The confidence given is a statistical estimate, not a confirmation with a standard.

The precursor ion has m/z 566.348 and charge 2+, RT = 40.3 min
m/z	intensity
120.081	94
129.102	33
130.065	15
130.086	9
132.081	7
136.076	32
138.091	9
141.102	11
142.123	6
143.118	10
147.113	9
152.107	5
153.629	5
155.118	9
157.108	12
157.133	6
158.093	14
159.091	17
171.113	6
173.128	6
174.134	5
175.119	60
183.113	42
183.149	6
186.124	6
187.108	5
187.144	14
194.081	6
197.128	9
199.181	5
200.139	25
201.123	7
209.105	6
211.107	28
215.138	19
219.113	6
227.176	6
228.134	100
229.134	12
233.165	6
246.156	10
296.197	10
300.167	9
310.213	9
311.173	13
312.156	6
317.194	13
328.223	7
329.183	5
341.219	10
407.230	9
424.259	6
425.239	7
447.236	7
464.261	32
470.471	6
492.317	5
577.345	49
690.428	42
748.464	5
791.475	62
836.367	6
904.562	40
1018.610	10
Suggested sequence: LNLTLLFAAR
Match confidence: 0.99
Alternative assignments: none found
Monoisotopic mass: 1130.6812 Da; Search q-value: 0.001; Residues the ladder does not order: none
Assignments: imm F at 120.081, y1-H2O at 157.108, y1-NH3 at 158.093, y1 at 175.119, int(LT-CO) at 187.144, int(LT-H2O) at 197.128, int(LL-CO) at 199.181, a2 at 200.139, b2-NH3 at 211.107, int(LT) at 215.138, int(FA) at 219.113, int(LL) at 227.176, b2 at 228.134, y2 at 246.156, y3-NH3 at 300.167, int(LTL-H2O) at 310.213, int(NLT-H2O) at 311.173, y3 at 317.194, int(LTL) at 328.223, int(NLT) at 329.183, b3 at 341.219, b4-H2O at 424.259, b4-NH3 at 425.239, y4-NH3 at 447.236, y4 at 464.261, y5 at 577.345, y6 at 690.428, y7 at 791.475, y8 at 904.562, y9 at 1018.610

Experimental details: Recorded for this sample: organism: polyphosphate accumulating organism enrichment (Ca. Accumulibacter, Dechloromonas); material: extracellular polymeric substances of enrichment biomass; treatment: 13C-acetate labelling; medium: mineral medium with acetate and yeast extract; setting: anaerobic-aerobic sequencing batch reactor, end of aerobic phase; extract: alkaline EPS extraction (0.1 M NaOH, 80 °C). The protein sample was treated with trypsin for digestion. Peptides were fragmented with HCD and the spectra were recorded on Q Exactive.